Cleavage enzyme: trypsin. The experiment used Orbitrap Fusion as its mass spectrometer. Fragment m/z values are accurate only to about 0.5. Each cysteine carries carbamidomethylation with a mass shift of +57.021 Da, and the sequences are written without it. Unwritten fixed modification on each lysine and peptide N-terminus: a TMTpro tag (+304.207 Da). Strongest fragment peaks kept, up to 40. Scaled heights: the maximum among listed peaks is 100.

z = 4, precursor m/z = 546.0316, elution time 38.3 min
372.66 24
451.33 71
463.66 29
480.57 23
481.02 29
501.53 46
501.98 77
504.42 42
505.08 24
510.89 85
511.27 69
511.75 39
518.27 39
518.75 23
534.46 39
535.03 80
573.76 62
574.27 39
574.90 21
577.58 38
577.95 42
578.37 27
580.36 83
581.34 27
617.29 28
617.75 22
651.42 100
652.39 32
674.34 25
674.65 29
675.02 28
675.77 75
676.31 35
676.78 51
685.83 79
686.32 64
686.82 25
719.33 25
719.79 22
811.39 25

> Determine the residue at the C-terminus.
K = lysine.

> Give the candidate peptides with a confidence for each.
1. RAPDICESHCAEK (99%)

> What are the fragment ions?
ion	m/z
y1	451.33
y2	580.36
y3	651.42
y4	811.39
y9 2+	719.33
b4 2+	372.66
b7 2+	573.76
b8 2+	617.29
b9 2+	685.83
a2	504.42
y2 iso1	581.34
y3 iso1	652.39